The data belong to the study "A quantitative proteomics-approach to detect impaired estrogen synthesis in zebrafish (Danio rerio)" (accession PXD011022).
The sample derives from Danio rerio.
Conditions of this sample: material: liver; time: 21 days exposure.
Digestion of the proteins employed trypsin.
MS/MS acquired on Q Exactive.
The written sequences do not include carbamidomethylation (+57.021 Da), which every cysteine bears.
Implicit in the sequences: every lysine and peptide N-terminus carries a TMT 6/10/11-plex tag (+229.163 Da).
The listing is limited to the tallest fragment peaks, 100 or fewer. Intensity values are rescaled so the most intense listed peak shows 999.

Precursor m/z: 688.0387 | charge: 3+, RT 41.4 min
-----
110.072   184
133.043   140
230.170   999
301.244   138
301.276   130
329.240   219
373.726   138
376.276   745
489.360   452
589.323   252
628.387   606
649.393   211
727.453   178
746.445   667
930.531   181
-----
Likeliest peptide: VIGEVTSGCPSPCLK, probability 99%
Mods: only the fixed ones
Molecular formula: C83[13C]8H154N20[15N]2O27S2
Precursor mass error: -3.0 ppm
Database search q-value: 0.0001
Protein match: Aminomethyltransferase (amt, Q5XJA4)
Location: 350-364
Neutral mass: 2061.094 Da
Residues whose order the peaks leave open: I2-E4, T6-C9, P10-S11
Marked peaks: 376.276 y1+ | 489.360 y2+ | 649.393 y3+ | 746.445 y4+ | 373.726 y4++ | 930.531 y6+ | 329.240 b1+ | 628.387 b4+ | 727.453 b5+ | 301.244 a1+ | 133.043 imm(C(cam)) | 230.170 cleaved tag